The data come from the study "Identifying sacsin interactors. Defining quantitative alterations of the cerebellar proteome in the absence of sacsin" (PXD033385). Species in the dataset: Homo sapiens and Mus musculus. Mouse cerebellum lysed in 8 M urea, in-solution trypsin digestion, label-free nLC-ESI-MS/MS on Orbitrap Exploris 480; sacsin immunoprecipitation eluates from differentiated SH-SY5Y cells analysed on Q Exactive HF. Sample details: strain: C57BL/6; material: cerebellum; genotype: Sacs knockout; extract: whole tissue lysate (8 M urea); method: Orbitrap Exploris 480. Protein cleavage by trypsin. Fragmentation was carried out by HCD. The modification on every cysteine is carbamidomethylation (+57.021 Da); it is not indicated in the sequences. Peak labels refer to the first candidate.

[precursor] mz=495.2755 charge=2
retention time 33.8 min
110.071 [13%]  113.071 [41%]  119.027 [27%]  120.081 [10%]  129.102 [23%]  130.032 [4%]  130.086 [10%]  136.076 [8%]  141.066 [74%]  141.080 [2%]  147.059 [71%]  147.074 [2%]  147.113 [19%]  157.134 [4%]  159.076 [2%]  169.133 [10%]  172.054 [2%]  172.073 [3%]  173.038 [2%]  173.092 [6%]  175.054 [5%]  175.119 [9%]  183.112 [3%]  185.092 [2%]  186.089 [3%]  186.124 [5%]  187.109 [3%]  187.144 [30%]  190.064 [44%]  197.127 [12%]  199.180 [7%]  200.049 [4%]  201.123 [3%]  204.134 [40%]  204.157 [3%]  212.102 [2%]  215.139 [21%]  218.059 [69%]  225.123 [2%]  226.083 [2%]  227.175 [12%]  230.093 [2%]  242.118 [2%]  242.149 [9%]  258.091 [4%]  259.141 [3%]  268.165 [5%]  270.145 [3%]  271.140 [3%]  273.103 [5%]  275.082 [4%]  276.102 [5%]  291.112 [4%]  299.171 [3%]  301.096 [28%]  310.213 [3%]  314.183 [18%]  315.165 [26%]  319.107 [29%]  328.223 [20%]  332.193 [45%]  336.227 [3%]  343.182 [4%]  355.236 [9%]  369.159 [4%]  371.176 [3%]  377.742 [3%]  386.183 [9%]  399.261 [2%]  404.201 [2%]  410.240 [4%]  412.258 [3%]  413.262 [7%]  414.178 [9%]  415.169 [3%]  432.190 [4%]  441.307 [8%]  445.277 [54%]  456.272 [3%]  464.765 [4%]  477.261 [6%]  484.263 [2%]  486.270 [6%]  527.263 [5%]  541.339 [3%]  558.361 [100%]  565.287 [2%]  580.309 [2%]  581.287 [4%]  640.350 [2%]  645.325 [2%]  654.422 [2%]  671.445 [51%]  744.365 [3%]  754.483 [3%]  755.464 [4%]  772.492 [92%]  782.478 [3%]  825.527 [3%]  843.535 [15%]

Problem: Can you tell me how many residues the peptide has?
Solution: 9 residues.

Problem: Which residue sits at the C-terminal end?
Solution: Lysine, written K.

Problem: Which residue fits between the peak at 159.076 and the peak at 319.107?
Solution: The difference is 160.031, which corresponds to cysteine (C) with carbamidomethylation, residue mass 160.031.

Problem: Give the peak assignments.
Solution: y1+ = 147.113; y3+ = 332.193; y4+ = 445.277; y5+ = 558.361; y6+ = 671.445; y6++ = 336.227; b2+ = 159.076; b3+ = 319.107; b4+ = 432.190; y1-H2O+ = 129.102; y1-NH3+ = 130.086; y3-H2O+ = 314.183; y3-NH3+ = 315.165; y5-NH3+ = 541.339; y6-NH3+ = 654.422; b2-H2O+ = 141.066; b3-H2O+ = 301.096; b4-H2O+ = 414.178; b5-H2O+ = 527.263; b6-H2O+ = 640.350; a3+ = 291.112; prec-H2O++ = 486.270; IAN internal = 299.171; LIAN internal = 412.258

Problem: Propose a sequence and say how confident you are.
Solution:
1. GTCLLIANK - 99%